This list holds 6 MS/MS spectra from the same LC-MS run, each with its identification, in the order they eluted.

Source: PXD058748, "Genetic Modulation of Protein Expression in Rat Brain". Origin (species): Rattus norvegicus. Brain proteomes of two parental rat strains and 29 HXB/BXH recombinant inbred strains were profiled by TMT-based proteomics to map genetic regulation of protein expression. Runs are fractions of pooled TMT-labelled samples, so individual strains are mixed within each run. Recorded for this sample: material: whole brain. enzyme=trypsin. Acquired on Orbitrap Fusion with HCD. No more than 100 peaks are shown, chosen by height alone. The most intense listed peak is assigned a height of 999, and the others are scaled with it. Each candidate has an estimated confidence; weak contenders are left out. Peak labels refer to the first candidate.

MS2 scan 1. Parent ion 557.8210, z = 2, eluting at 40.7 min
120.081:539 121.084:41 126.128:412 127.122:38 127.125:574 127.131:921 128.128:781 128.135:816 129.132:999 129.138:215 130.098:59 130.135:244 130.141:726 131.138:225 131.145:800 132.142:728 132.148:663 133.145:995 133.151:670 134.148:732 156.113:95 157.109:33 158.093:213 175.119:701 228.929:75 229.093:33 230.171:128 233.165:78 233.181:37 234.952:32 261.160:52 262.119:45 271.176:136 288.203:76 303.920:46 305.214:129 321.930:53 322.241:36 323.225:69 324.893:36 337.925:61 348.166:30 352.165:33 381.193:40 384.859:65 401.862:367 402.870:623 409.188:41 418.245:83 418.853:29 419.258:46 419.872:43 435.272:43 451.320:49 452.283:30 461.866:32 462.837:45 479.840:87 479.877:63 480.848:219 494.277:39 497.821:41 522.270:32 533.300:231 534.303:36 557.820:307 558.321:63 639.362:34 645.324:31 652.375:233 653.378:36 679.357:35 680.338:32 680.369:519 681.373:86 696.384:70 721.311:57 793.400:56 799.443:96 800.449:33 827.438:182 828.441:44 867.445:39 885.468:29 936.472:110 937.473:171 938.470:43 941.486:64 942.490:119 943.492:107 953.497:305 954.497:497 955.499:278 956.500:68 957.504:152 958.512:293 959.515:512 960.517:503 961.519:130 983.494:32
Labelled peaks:
120.081  F immonium
121.084  F immonium iso1
126.128  tag reporter
127.122  tag reporter
127.125  tag reporter
127.131  tag reporter
128.128  tag reporter
128.135  tag reporter
129.132  tag reporter
129.138  tag reporter
130.135  tag reporter
130.141  tag reporter
131.138  tag reporter
131.145  tag reporter
132.142  tag reporter
132.148  tag reporter
133.145  tag reporter
133.151  tag reporter
134.148  tag reporter
157.109  y1-H2O
158.093  y1-NH3
175.119  y1
262.119  int. GGF
271.176  y2-NH3
288.203  y2
305.214  whole tag
352.165  int. GFF
409.188  int. GGFF
418.245  y3-NH3
419.258  b1
435.272  y3
533.300  b3
534.303  b3 iso1
557.820  prec++
558.321  prec++ iso1
639.362  y5
652.375  a4
653.378  a4 iso1
679.357  y6-NH3
680.369  b4
681.373  b4 iso1
696.384  y6
799.443  a5
800.449  a5 iso1
827.438  b5
828.441  b5 iso1
Sequence: (+304.21)-NGGFFLR
Probability: 0.99
Error: +1.7 ppm
Bonds covered: 6 of 6
Protein match: Fibroblast growth factor 2 (Fgf2, P13109)
Order taken from the database: none

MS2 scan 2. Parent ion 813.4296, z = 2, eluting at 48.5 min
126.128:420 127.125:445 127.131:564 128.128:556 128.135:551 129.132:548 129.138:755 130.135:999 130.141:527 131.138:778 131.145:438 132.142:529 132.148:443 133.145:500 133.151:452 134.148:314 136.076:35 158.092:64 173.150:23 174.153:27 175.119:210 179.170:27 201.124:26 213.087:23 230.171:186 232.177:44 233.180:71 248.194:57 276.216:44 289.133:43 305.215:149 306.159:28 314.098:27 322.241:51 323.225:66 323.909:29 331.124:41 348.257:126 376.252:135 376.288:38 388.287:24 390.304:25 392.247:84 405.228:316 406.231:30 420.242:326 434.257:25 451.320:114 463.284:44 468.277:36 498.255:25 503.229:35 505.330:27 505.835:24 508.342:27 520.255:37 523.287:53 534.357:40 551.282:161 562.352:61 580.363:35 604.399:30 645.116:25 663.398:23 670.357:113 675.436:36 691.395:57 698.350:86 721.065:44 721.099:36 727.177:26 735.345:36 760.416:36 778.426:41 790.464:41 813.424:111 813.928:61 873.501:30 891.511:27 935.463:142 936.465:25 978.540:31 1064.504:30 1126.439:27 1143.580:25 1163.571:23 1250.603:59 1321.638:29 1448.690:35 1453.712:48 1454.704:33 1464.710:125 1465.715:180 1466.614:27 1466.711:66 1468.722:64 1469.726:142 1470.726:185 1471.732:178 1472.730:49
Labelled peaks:
126.128  tag reporter
127.125  tag reporter
127.131  tag reporter
128.128  tag reporter
128.135  tag reporter
129.132  tag reporter
129.138  tag reporter
130.135  tag reporter
130.141  tag reporter
131.138  tag reporter
131.145  tag reporter
132.142  tag reporter
132.148  tag reporter
133.145  tag reporter
133.151  tag reporter
134.148  tag reporter
158.092  y1-NH3
175.119  y1
289.133  y2-NH3
305.215  whole tag
306.159  y2
331.124  int. SQD
348.257  a1
376.252  b1
405.228  y3
406.231  y3 iso1
463.284  b2
503.229  y4-NH3
520.255  y4
534.357  a3
562.352  b3
663.398  a4
691.395  b4
735.345  y6
760.416  b5-H2O
778.426  b5
813.424  prec++
813.928  prec++ iso1
873.501  b6-H2O
891.511  b6
935.463  y8
936.465  y8 iso1
978.540  b7
1064.504  y9
1163.571  y10
1250.603  y11
Sequence: (+304.21)-ASVESLSQDVMR
Probability: 0.99
Error: +1.9 ppm
Bonds covered: 11 of 11
Protein match: Vacuolar protein sorting-associated protein 52 homolog (Vps52, O55166)
Order taken from the database: none

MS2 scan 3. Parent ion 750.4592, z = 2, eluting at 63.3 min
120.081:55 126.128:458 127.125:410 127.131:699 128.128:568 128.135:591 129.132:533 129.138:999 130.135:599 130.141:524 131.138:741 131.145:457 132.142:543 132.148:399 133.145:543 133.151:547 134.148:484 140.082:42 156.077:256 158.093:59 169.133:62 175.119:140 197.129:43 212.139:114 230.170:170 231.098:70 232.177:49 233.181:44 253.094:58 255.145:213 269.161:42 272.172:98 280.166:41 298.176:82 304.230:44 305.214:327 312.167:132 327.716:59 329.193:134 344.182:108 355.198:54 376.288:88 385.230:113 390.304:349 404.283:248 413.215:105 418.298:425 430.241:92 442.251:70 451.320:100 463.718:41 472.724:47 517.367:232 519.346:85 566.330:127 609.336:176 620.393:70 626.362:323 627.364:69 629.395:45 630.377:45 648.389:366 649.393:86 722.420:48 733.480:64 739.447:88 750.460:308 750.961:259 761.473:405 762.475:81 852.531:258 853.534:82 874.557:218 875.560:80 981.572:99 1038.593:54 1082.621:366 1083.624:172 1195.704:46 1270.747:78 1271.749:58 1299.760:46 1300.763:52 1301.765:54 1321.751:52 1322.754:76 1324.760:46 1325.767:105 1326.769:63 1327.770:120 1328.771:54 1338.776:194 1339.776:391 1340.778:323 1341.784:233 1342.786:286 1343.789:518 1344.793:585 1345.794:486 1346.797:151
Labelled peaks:
126.128  tag reporter
127.125  tag reporter
127.131  tag reporter
128.128  tag reporter
128.135  tag reporter
129.132  tag reporter
129.138  tag reporter
130.135  tag reporter
130.141  tag reporter
131.138  tag reporter
131.145  tag reporter
132.142  tag reporter
132.148  tag reporter
133.145  tag reporter
133.151  tag reporter
134.148  tag reporter
158.093  y1-NH3
175.119  y1
255.145  y2-NH3
272.172  y2
280.166  int. PVT-H2O
298.176  int. PVT
305.214  whole tag
312.167  y3-NH3
329.193  y3
344.182  int. TEI
355.198  int. PVTG
390.304  a1
413.215  y4-NH3
418.298  b1
430.241  y4
519.346  b2
609.336  y6-NH3
620.393  a3
626.362  y6
627.364  y6 iso1
630.377  b3-H2O
648.389  b3
649.393  b3 iso1
722.420  y7-NH3
733.480  a4
739.447  y7
750.460  prec++
750.961  prec++ iso1
761.473  b4
762.475  b4 iso1
852.531  y8
853.534  y8 iso1
874.557  b5
875.560  b5 iso1
981.572  y9
1082.621  y10
1083.624  y10 iso1
Sequence: (+304.21)-ITEIIPVTGPR
Probability: 0.99
Error: -0.3 ppm
Bonds covered: 9 of 10
Order taken from the database: P6-V7

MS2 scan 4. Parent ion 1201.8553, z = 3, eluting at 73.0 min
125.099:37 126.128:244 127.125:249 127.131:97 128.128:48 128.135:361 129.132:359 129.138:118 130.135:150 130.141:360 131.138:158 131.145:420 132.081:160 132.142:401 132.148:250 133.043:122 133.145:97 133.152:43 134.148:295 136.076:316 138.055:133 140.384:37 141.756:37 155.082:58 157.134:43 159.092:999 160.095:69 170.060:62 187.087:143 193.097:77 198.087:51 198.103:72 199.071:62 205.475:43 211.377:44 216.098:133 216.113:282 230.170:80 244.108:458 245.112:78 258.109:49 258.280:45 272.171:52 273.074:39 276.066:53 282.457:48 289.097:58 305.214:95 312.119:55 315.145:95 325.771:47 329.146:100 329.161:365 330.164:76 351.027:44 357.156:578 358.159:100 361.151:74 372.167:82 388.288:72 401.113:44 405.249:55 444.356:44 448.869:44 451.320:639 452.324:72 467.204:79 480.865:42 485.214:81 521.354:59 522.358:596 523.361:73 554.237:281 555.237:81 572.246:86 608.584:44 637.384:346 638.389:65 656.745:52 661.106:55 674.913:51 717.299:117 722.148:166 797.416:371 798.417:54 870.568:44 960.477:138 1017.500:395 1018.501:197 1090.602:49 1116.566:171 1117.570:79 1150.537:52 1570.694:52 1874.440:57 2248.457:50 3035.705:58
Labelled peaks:
126.128  tag reporter
127.125  tag reporter
127.131  tag reporter
128.128  tag reporter
128.135  tag reporter
129.132  tag reporter
129.138  tag reporter
130.135  tag reporter
130.141  tag reporter
131.138  tag reporter
131.145  tag reporter
132.142  tag reporter
132.148  tag reporter
133.043  C(cam) immonium
133.145  tag reporter
133.152  tag reporter
134.148  tag reporter
136.076  Y immonium
159.092  W immonium
160.095  W immonium iso1
198.087  int. QS-H2O
216.098  int. QS
216.113  int. GW-CO
244.108  int. GW
245.112  int. GW iso1
258.109  int. QE
276.066  int. C(+57.02)D
289.097  int. C(+57.02)Q
305.214  whole tag
315.145  int. WQ
329.146  int. VDN
329.161  a3
330.164  a3 iso1
357.156  b3
358.159  b3 iso1
372.167  int. GWQ
451.320  y1
452.324  y1 iso1
467.204  b4-H2O
485.214  b4
522.358  y2
523.361  y2 iso1
554.237  b5-H2O
555.237  b5-H2O iso1
572.246  b5
637.384  y3
638.389  y3 iso1
717.299  b6-H2O
797.416  y4
798.417  y4 iso1
960.477  y5
1017.500  y6
1018.501  y6 iso1
1116.566  y7
1117.570  y7 iso1
Sequence: (+42.01)-AGWQSYVDNLM(+15.99)C(+57.02)DGC(+57.02)C(+57.02)QEAAIVGYC(+57.02)DAK(+304.21)
Probability: 0.90
Error: +6.5 ppm
Bonds covered: 10 of 27
Protein match: Profilin-2 (Pfn2, Q9EPC6)
Order taken from the database: A1-W3, Y6-I21

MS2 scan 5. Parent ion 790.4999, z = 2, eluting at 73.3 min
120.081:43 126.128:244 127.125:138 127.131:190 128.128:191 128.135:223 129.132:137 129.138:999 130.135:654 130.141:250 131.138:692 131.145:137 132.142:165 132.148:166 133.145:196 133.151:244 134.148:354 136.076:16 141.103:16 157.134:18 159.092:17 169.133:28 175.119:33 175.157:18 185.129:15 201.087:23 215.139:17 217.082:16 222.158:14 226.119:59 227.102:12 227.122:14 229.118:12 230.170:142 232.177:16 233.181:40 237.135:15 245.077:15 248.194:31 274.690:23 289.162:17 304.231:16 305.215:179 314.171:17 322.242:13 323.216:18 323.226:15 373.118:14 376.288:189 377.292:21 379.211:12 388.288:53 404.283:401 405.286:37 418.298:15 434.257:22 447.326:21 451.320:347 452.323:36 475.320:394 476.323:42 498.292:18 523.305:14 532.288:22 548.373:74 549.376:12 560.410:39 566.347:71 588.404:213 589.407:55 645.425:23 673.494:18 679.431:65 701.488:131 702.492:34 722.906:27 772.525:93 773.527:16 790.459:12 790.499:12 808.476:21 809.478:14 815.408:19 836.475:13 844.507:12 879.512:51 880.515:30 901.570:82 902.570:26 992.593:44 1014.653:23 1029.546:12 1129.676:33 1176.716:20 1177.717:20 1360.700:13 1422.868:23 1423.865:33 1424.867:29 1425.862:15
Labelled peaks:
126.128  tag reporter
127.125  tag reporter
127.131  tag reporter
128.128  tag reporter
128.135  tag reporter
129.132  tag reporter
129.138  tag reporter
130.135  tag reporter
130.141  tag reporter
131.138  tag reporter
131.145  tag reporter
132.142  tag reporter
132.148  tag reporter
133.145  tag reporter
133.151  tag reporter
134.148  tag reporter
157.134  int. AI-CO
185.129  int. AI
201.087  int. AE
229.118  int. LD
305.215  whole tag
314.171  int. LAE
376.288  a1
377.292  a1 iso1
404.283  b1
405.286  b1 iso1
447.326  a2
451.320  y1
452.323  y1 iso1
475.320  b2
476.323  b2 iso1
560.410  a3
566.347  y2
588.404  b3
589.407  b3 iso1
673.494  a4
679.431  y3
701.488  b4
702.492  b4 iso1
772.525  b5
773.527  b5 iso1
790.459  y4-H2O
790.499  prec++
808.476  y4
809.478  y4 iso1
879.512  y5
880.515  y5 iso1
901.570  b6
902.570  b6 iso1
992.593  y6
1014.653  b7
1129.676  b8
1176.716  y8
1177.717  y8 iso1
Sequence: (+304.21)-VAILAELDK(+304.21)
Probability: 0.99
Error: +0.7 ppm
Bonds covered: 8 of 8
Order taken from the database: none

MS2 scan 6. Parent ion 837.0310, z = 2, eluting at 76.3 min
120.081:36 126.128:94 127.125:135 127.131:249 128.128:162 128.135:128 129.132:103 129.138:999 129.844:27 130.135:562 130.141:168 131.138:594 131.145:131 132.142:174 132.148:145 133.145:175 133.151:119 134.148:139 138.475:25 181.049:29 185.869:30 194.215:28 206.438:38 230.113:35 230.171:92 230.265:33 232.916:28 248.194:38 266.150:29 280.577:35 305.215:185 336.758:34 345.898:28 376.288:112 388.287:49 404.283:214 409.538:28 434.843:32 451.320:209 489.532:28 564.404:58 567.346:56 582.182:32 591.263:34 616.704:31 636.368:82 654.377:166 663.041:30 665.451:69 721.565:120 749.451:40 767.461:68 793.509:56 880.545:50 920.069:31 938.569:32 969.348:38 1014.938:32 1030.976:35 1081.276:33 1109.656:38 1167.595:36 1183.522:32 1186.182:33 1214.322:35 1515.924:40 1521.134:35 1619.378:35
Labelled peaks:
126.128  tag reporter
127.125  tag reporter
127.131  tag reporter
128.128  tag reporter
128.135  tag reporter
129.132  tag reporter
129.138  tag reporter
130.135  tag reporter
130.141  tag reporter
131.138  tag reporter
131.145  tag reporter
132.142  tag reporter
132.148  tag reporter
133.145  tag reporter
133.151  tag reporter
134.148  tag reporter
230.113  int. GAT
305.215  whole tag
376.288  a1
404.283  b1
451.320  y1
564.404  y2
567.346  b2
636.368  b3-H2O
654.377  b3
665.451  y3
749.451  b4-H2O
767.461  b4
793.509  y5
880.545  b5
1109.656  b8
Sequence: (+304.21)-VYSILGATLK(+304.21)
Probability: 0.99
Error: +3.2 ppm
Bonds covered: 8 of 9
Protein match: WD repeat-containing protein 1 (Wdr1, Q5RKI0)
Order taken from the database: G6-A7